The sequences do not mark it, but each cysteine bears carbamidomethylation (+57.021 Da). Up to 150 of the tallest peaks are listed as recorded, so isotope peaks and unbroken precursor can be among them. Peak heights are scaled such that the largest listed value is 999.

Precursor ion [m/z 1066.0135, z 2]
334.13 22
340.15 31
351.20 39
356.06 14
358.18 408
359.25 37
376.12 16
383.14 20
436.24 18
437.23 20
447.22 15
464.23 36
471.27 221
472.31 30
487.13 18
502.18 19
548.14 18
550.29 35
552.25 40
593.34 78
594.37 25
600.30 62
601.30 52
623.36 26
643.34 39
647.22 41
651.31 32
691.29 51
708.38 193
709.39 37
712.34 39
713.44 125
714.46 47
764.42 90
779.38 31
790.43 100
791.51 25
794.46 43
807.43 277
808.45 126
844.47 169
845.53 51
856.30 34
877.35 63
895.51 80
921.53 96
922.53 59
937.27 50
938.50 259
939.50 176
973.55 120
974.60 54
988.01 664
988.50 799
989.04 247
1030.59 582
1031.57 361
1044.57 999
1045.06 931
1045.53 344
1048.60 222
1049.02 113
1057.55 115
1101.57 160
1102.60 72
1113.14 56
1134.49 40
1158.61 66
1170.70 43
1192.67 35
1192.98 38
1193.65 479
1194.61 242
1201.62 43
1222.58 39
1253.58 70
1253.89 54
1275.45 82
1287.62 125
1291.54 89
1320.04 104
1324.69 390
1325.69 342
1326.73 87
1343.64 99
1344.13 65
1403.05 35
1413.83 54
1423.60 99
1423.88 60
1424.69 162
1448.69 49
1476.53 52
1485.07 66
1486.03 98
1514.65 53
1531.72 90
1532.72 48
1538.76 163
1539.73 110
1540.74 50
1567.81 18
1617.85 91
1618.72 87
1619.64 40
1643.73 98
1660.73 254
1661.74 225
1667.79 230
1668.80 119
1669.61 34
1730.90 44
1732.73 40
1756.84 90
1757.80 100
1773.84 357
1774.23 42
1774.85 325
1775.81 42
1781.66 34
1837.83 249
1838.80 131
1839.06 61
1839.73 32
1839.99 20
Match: (carb)-IHGLEDVMYGEMLELPGGK
ID confidence: 80%
Runners-up: none of these (20%)
Measured neutral mass: 2130.012 Da
Peaks accounted for: 988.01 is y18++, 1030.59 is y10+, 1193.65 is y11+, 358.18 is y4+, 1324.69 is y12+, 1031.57 is y10+ M+1, 1773.84 is b15+, 1325.69 is y12+ M+1, 807.43 is b7+, 938.50 is b8+, 1660.73 is b14+, 1837.83 is y17+, 1194.61 is y11+ M+1, 1667.79 is y15+, 1661.74 is b14+ M+1, 471.27 is y5+, 708.38 is b6+, 939.50 is b8+ M+1, 844.47 is y8+, 1538.76 is y14+, 1101.57 is b9+, 1838.80 is y17+ M+1, 808.45 is b7+ M+1, 713.44 is y7+, 1287.62 is b11+, 973.55 is y9+, 1668.80 is y15+ M+1, 1539.73 is y14+ M+1, 790.43 is b7-NH3+, 1423.60 is y13+, 1531.72 is b13+, 593.34 is b5+, 1102.60 is b9+ M+1, 1158.61 is b10+, 600.30 is y6+, 974.60 is y9+ M+1, 845.53 is y8+ M+1, 1532.72 is b13+ M+1, 714.46 is y7+ M+1, 351.20 is b3+, 712.34 is y13++, 709.39 is b6+ M+1, 359.25 is y4+ M+1, 464.23 is b4+, 340.15 is y4-H2O+, 779.38 is a7+, 472.31 is y5+ M+1, 791.51 is b7-NH3+ M+1, 594.37 is b5+ M+1

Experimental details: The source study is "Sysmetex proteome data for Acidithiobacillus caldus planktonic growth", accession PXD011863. The sample was prepared from Acidithiobacillus caldus. Sample details: material: planktonic cells. Protease: trypsin. MS used: LTQ Orbitrap Elite. Fragment masses are of low resolution, good to about 0.5 m/z.